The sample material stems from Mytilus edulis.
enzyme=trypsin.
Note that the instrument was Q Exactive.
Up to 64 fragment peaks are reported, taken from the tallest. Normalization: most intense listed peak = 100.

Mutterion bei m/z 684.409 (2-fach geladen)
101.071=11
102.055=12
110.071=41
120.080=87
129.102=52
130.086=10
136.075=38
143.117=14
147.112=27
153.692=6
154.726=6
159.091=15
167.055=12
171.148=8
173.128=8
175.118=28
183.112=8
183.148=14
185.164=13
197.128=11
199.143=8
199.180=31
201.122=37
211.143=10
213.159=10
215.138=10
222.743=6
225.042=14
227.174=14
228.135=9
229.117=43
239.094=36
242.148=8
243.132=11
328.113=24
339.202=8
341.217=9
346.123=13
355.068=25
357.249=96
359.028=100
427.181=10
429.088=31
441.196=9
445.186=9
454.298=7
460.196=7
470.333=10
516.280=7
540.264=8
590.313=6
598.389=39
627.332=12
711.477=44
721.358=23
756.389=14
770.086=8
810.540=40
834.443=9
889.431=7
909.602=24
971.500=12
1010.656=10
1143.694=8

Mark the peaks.
y1+ +K = 147.112; y3+ +PL = 357.249; y4+ +L = 470.333; y6+ +GA = 598.389; y7+ +L = 711.477; y8+ +V = 810.540; y9+ +V = 909.602; y10+ +T = 1010.656; b2+ +ID = 229.117; y1-H2O+ = 129.102; y1-NH3+ = 130.086; b4-H2O+ = 441.196; b5-H2O+ = 540.264; a2+ = 201.122; LGA internal = 242.148; DET-H2O internal = 328.113; GALP internal = 339.202; VLGA internal = 341.217; DET internal = 346.123; imm. E = 102.055

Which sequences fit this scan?
IDETVVLGALPLK (secure)

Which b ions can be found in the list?
b2.